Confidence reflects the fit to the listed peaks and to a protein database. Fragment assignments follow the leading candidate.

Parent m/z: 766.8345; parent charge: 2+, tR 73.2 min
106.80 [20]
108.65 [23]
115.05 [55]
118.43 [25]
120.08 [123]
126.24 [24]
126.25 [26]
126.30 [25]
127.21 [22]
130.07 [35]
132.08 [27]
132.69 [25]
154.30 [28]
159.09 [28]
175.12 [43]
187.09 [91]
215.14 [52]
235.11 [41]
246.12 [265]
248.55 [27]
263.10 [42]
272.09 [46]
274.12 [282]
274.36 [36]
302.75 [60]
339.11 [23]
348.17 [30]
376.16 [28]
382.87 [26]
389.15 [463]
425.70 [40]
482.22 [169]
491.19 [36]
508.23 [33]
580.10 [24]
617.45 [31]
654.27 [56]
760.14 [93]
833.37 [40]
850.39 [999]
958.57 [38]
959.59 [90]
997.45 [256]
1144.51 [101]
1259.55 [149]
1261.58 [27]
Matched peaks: 175.12 y1 +R | 482.22 y3 +C(cam)F | 654.27 y5 +GD | 850.39 y7 +PV | 425.70 y7^2 | 997.45 y8 +F | 1144.51 y9 +F | 1259.55 y10 +D | 274.12 b2 +SW | 389.15 b3 +D | 246.12 a2 | 235.11 internal DF-CO | 263.10 internal DF | 120.08 immonium F | 159.09 immonium W
Candidate peptides:
1) SWDFFPVGDC(cam)FR | near certain
Mods: carbamidomethylation on C10; Theoretical neutral mass: 1531.6554 Da; Explained intensity: 72%; Bond coverage: 7 of 11; Measured neutral mass: 1531.654 Da; Residues whose order the peaks leave open: S1-W2, P6-V7, G8-D9, C10-F11

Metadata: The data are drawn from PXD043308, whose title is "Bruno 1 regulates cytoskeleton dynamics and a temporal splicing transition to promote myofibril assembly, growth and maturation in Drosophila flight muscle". The sample is from Drosophila melanogaster. The study examines how the CELF family RNA-binding protein Bruno 1 (Bru1) controls myofibril assembly, growth and maturation and a developmental splicing transition in Drosophila indirect flight muscle. Whole-proteome label-free mass spectrometry compared control (w1118) and bru1 mutant (bru1M2) flight muscle at 72 h after puparium formation and in 1-day adults, with 4 biological replicates per genotype, alongside mRNA-Seq. Experimental condition: material: flight muscle. The sample was digested using trypsin. Instrument: Q Exactive HF (fragmentation by HCD).